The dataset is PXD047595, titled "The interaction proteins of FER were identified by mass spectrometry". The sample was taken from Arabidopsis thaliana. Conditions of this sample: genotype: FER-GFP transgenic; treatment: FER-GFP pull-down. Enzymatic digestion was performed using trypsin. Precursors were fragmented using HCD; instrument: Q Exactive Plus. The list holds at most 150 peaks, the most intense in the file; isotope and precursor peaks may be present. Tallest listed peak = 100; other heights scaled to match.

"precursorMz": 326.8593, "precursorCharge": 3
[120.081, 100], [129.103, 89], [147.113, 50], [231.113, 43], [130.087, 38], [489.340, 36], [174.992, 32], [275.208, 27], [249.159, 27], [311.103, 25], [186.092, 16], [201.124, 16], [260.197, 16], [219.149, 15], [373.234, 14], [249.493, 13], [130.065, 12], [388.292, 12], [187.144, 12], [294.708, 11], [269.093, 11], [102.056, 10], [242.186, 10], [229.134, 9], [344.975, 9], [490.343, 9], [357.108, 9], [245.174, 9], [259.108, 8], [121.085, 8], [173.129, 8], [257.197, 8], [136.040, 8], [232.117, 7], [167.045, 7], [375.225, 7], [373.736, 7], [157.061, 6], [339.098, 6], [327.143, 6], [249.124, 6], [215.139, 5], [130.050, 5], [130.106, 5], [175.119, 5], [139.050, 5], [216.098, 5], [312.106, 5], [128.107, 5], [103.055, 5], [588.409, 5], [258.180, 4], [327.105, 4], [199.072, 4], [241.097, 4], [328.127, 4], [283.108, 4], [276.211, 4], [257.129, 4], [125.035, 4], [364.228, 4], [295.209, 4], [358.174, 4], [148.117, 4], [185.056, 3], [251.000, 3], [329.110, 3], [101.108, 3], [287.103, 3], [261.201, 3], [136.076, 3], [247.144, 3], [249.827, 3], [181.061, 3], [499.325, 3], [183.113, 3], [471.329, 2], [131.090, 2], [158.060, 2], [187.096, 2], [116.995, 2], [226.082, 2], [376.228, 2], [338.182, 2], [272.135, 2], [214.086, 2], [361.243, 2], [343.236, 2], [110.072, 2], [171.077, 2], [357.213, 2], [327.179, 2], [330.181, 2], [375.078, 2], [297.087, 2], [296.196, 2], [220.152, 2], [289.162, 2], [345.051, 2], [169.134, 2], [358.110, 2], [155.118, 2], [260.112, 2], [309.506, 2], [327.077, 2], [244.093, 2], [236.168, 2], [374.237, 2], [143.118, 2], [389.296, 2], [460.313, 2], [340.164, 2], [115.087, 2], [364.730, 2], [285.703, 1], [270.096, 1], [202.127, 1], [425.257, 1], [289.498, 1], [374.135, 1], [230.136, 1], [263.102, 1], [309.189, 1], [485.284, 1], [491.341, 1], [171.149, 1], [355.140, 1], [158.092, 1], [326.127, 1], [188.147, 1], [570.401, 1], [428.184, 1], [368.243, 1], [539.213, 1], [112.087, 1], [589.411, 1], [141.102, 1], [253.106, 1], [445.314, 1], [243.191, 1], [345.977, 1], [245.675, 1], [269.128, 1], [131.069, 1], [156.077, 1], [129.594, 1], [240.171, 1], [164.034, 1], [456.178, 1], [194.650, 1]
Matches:
  NEFVTLKK	uncertain
  NEFVTIKK	uncertain
I/L variants: identical fragment masses.
Observed mass: 977.556 Da
Annotation, assuming the first: 101.108 -> K immonium, 102.056 -> E immonium, 120.081 -> F immonium, 121.085 -> F immonium M+1, 129.103 -> y1-H2O, 129.594 -> y2-NH3 2+, 130.087 -> y1-NH3, 131.090 -> y1-NH3 M+1, 147.113 -> y1, 148.117 -> y1 M+1, 194.650 -> y3 2+, 216.098 -> a2, 226.082 -> b2-H2O, 236.168 -> y4-H2O 2+, 244.093 -> b2, 245.174 -> y4 2+, 245.675 -> y4 2+ M+1, 257.197 -> y2-H2O, 258.180 -> y2-NH3, 275.208 -> y2, 276.211 -> y2 M+1, 285.703 -> y5-H2O 2+, 294.708 -> y5 2+, 295.209 -> y5 2+ M+1, 343.236 -> internal TLK, 368.243 -> y6 2+, 374.135 -> b3-NH3, 388.292 -> y3, 389.296 -> y3 M+1, 471.329 -> y4-H2O, 489.340 -> y4, 490.343 -> y4 M+1, 570.401 -> y5-H2O, 588.409 -> y5, 589.411 -> y5 M+1